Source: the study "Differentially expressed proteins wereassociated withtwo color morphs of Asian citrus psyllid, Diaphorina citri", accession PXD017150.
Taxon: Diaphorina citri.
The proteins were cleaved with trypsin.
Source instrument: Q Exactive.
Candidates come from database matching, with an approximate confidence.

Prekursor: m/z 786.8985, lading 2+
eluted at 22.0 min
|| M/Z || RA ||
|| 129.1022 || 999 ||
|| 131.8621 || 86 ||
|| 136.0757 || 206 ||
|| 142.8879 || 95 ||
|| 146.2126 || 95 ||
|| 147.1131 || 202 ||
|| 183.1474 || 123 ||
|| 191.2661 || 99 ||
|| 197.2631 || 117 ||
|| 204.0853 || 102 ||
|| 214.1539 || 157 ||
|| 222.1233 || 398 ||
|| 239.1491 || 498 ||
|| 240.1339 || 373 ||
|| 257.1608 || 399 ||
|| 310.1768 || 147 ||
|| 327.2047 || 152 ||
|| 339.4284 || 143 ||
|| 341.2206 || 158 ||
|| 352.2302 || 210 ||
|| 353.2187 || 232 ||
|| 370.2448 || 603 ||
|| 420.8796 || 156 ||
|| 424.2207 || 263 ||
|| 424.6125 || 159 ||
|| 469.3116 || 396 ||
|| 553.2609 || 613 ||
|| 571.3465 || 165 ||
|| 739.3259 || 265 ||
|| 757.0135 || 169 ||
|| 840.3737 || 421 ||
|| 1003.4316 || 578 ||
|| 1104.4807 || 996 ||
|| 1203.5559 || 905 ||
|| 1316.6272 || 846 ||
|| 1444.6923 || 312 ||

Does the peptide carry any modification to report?
No modifications to list.

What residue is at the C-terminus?
K = lysine.

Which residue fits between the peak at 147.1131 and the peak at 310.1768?
A difference of 163.0637 is observed; it matches tyrosine (Y), residue mass 163.0633.

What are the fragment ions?
129.1022 is y(1)-H2O, 136.0757 is Imm-Y, 147.1131 is y(1), 239.1491 is b(2)-H2O, 240.1339 is b(2)-NH3, 257.1608 is b(2), 310.1768 is y(2), 341.2206 is internal QIV, 352.2302 is b(3)-H2O, 353.2187 is b(3)-NH3, 370.2448 is b(3), 424.2207 is y(4), 469.3116 is b(4), 553.2609 is y(5), 739.3259 is y(7), 840.3737 is y(8), 1003.4316 is y(9), 1104.4807 is y(10), 1203.5559 is y(11), 1316.6272 is y(12), 1444.6923 is y(13)

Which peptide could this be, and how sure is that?
  KQIVTYTADEGGYK (99%)

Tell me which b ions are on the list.
b2, b3 and b4.

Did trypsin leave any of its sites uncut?
No cut occurred after K1, so the count is 1.

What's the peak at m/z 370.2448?
The identity of the m/z 370.2448 peak is b(3): the first 3 residues (KQI), charge 1+.